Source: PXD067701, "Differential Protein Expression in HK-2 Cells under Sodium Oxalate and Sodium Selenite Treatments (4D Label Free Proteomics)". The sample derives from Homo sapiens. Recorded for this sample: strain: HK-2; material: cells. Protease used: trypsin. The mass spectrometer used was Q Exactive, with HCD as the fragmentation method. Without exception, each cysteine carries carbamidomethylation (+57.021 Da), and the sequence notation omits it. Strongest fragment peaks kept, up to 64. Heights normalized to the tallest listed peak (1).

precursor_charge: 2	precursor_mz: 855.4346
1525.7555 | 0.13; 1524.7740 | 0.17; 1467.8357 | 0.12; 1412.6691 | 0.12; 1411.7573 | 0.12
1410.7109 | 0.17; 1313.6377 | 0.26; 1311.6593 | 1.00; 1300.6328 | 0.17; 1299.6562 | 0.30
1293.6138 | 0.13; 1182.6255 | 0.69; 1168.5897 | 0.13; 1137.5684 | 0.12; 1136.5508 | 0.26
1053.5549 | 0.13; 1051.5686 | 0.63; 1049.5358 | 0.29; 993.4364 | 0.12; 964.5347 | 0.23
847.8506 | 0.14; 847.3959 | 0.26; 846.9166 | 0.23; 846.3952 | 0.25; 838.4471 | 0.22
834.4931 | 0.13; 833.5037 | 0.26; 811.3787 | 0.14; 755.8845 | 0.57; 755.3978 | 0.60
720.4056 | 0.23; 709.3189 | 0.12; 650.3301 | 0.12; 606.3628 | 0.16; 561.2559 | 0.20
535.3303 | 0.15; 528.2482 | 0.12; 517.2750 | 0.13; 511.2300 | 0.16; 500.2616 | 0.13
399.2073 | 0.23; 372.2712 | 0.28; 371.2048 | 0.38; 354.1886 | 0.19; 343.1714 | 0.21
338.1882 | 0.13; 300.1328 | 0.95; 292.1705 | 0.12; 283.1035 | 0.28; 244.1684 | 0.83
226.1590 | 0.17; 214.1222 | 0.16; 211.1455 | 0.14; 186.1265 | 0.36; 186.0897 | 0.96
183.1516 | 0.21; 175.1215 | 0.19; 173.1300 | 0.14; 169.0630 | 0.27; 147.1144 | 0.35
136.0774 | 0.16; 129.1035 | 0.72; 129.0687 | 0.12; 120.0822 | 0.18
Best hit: GQNVEMSMLNAYKPK - 0.99
Modifications: none
Elemental formula: C73H120N20O23S2
Bond coverage: 13 of 14
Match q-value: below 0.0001
Organism: Homo sapiens
Precursor neutral mass: 1708.855 Da
Residues whose order the peaks leave open: G1-Q2
Matched peaks: y1-H2O = 129.10, imm Y = 136.08, y1 = 147.11, b2-NH3 = 169.06, b2 = 186.09, internal NV-CO = 186.13, internal NV = 214.12, y2-H2O = 226.16, y2 = 244.17, b3-NH3 = 283.10, internal YK = 292.17, b3 = 300.13, a4 = 371.20, y3 = 372.27, b4 = 399.21, b5 = 528.25, y4 = 535.33, y5 = 606.36, y6 = 720.41, y7 = 833.50, p-NH3(2+) = 846.92, y8 = 964.53, y9 = 1051.57, y10 = 1182.63, y11 = 1311.66, y12 = 1410.71, y13 = 1524.77